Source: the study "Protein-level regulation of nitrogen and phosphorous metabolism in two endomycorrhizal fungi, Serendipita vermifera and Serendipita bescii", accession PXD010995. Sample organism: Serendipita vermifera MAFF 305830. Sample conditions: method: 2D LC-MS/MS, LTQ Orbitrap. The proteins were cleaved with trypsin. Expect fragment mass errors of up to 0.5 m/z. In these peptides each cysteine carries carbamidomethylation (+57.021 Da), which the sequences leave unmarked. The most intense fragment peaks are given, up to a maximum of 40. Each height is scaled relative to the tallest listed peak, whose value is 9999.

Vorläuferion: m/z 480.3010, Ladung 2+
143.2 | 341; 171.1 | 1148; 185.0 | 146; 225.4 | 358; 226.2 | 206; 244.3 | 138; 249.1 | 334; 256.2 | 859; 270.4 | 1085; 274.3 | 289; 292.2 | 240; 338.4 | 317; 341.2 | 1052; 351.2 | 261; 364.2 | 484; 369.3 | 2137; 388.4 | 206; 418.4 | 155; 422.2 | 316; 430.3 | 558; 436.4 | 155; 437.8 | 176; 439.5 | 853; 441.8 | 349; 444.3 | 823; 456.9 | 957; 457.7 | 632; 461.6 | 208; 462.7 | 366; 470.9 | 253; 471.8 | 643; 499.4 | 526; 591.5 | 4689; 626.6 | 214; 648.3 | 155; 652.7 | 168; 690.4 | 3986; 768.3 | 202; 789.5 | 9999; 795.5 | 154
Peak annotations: 591.5 -> y(5); 690.4 -> y(6); 789.5 -> y(7); 171.1 -> b(2); 270.4 -> b(3); 369.3 -> b(4); 351.2 -> b(4)-H2O; 795.5 -> b(8)-H2O; 143.2 -> a(2); 341.2 -> a(4)
Interpretation: GIVVPTFVK
Estimated confidence: high
Other contenders: -
Molecular formula: C47H78N10O11 | Mass error: +2.4 ppm | Intensity explained: 69% | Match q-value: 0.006 | Species: Serendipita vermifera | Precursor neutral mass: 958.587 Da | Order not shown by the fragments: G1-I2, P5-K9